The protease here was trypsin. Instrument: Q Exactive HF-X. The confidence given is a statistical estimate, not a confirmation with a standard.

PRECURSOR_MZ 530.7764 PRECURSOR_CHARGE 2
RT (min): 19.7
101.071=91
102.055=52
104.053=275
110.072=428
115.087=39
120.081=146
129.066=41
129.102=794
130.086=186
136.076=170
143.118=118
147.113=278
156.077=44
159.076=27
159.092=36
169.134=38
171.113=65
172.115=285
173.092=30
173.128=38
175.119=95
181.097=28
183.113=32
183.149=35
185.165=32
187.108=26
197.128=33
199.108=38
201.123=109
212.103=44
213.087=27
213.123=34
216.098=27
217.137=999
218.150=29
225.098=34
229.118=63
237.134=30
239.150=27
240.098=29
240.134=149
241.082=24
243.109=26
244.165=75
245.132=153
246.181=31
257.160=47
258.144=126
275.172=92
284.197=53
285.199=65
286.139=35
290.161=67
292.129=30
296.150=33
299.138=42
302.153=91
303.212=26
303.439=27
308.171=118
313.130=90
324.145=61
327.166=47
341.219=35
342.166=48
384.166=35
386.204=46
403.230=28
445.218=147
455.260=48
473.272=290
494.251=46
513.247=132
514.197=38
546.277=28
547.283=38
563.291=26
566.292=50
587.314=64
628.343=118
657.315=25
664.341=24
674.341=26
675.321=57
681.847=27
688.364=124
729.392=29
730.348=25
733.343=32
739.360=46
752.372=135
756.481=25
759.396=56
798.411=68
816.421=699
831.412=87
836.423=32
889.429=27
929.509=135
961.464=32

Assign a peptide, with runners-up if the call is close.
MLGATNPTQK (confidence 0.99)

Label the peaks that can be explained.
147.113 (y1 +K), 275.172 (y2 +Q), 473.272 (y4 +PT), 587.314 (y5 +N), 688.364 (y6 +T), 759.396 (y7 +A), 816.421 (y8 +G), 929.509 (y9 +L), 245.132 (b2 +ML), 302.153 (b3 +G), 129.102 (y1-H2O), 130.086 (y1-NH3), 257.160 (y2-H2O), 258.144 (y2-NH3), 455.260 (y4-H2O), 798.411 (y8-H2O), 217.137 (a2), 327.166 (int PTQ), 101.071 (Imm-Q), 104.053 (Imm-M)

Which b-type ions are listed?
b2 and b3.

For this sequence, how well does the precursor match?
That is an error of 0.0 ppm, since the calculated m/z is 530.7764.

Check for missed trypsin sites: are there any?
No, none.

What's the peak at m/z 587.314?
mz=587.314; ion=y5; description=the last 5 residues (NPTQK), charge 1+